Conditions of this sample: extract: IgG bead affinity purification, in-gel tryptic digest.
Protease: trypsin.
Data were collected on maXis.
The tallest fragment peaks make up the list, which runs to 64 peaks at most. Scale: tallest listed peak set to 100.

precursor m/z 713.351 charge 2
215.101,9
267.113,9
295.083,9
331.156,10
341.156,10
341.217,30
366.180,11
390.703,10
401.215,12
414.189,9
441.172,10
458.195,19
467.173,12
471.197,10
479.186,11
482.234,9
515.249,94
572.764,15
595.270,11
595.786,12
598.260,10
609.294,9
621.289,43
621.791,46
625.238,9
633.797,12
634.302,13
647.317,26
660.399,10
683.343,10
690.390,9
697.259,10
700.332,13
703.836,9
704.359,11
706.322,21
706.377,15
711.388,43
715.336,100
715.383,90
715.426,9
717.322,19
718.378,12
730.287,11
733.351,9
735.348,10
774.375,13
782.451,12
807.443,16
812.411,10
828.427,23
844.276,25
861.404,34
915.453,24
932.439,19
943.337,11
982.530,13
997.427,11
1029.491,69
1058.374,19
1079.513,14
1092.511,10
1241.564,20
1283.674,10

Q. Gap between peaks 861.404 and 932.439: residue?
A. The match is alanine (A): gap 71.035, residue mass 71.037.

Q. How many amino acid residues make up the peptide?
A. 14 residues in total.

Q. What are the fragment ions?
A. 515.25 (y10²⁺); 1029.49 (y10); 621.79 (y12²⁺ M+1); 621.29 (y12²⁺); 861.40 (y8); 1241.56 (y12); 932.44 (y9); 572.76 (y11²⁺); 774.38 (y7); 401.22 (y3)

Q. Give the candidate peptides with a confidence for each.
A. LAPDPASQSASPER (confidence 99%)

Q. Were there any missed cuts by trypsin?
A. No missed cleavages.